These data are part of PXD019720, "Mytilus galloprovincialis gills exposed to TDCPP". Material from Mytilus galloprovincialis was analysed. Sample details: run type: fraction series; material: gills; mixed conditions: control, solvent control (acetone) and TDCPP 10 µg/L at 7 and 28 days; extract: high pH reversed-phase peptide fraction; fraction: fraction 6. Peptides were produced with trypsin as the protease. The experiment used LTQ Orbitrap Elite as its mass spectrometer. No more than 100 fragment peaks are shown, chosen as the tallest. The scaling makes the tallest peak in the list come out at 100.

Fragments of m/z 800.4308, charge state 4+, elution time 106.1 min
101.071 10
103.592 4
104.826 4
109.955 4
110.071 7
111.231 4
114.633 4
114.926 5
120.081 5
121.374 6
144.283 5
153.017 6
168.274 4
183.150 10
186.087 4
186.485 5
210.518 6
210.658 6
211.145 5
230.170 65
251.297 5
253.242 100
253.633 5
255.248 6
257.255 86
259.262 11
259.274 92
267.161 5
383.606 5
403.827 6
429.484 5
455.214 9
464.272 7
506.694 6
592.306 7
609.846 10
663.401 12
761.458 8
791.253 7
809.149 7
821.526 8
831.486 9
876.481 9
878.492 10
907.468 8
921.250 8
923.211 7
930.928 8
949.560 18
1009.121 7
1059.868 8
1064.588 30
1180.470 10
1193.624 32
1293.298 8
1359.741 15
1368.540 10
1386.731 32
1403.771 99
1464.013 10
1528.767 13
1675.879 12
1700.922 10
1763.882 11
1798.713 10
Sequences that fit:
1) [+229.1629]-SFK[+229.1629]PDNAAFSSGQPLEDTTTNRK[+229.1629], probability 90%
Mods: a TMT 6/10/11-plex tag on the N-terminus, a TMT 6/10/11-plex tag on K3 and a TMT 6/10/11-plex tag on K23
Elemental formula: C131[13C]12H227N34[15N]3O45
Theoretical neutral mass: 3197.6925 Da
Mass error: +0.5 ppm
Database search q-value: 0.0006
Protein's organism: Mytilus galloprovincialis
Neutral mass: 3197.694 Da
Stretches of unproven order: S1-F2, P4-A7, A8-S10, S11-Q13, P14-L15, T18-K23
Peak labels:
Imm-Q 101.071
Imm-F 120.081
whole tag 230.170
int(PLED) 455.214
b2 464.272
b7^2+ 609.846
b3 821.526
y5-NH3 831.486
y6 949.560
y7 1064.588
y8 1193.624
y10-NH3 1386.731
y10 1403.771
y13 1675.879